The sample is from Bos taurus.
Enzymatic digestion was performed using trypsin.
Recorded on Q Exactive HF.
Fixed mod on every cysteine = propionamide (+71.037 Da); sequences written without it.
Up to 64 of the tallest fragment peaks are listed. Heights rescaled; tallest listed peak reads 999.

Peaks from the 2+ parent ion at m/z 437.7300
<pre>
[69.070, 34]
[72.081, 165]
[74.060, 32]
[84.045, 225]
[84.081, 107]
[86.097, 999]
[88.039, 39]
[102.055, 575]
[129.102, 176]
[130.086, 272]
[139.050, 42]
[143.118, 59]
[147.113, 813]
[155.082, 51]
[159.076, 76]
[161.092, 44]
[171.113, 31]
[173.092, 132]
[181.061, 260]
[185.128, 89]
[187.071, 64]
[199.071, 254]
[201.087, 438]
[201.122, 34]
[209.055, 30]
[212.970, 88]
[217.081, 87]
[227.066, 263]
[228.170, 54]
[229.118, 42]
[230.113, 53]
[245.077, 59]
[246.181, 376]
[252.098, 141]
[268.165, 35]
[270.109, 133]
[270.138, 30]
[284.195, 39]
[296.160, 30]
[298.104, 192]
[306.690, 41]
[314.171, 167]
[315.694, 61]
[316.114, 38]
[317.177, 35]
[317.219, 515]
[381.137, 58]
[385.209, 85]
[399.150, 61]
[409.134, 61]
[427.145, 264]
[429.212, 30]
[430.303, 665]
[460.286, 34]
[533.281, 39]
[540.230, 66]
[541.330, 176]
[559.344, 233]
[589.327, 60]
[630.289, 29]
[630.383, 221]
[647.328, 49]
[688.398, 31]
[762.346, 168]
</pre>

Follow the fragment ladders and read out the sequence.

Precursor neutral mass is 873.445 Da (m/z 437.7300, charge state 2+).

From the C-terminus, the y series, with water plus one proton (19.018) as its origin:
y1 147.113: +128.095 = K
y2 246.181: +99.068 = V
y3 317.219: +71.038 = A
y4 430.303: +113.084 = L/I
y5 559.344: +129.041 = E
y6 630.383: +71.039 = A
End of the y ladder to MH+: 244.07 = a mass that would fit D + E, or M(+15.99) + P

Reading the b ions from the N-terminus, with a proton (1.007) as the start:
b2 245.077: +244.070 = a mass that would fit D + E, or M(+15.99) + P
b3 316.114: +71.037 = A

Partial sequence: [gap 244.070]AELAVK. Mass does not tell L from I, so L stands for either.

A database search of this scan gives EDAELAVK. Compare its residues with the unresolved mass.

ED weighs 244.070, for the gap of 244.070.
Total: 873.444 Da calculated, 873.445 Da from the precursor.

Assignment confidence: 99%
Peak annotations: y1 147.113; y2 246.181; y3 317.219; y4 430.303; y5 559.344; y6 630.383; y6++ 315.694; b2 245.077; b3 316.114; y1-H2O 129.102; y1-NH3 130.086; y2-H2O 228.170; y5-H2O 541.330; y6-H2O++ 306.690; b2-H2O 227.066; b3-H2O 298.104; b4-H2O 427.145; b5-H2O 540.230; a1 102.055; a2 217.081; precursor-NH3++ 429.212; internal AV-CO 143.118; internal DA-CO 159.076; internal AV 171.113; internal AE-CO 173.092; internal LA 185.128; internal DA 187.071; internal AE 201.087; internal LAV 284.195; internal AEL-H2O 296.160; internal AEL 314.171; internal AELA 385.209; V immonium 72.081; E-H2O immonium 84.045; K-NH3 immonium 84.081; L/I immonium 86.097; D immonium 88.039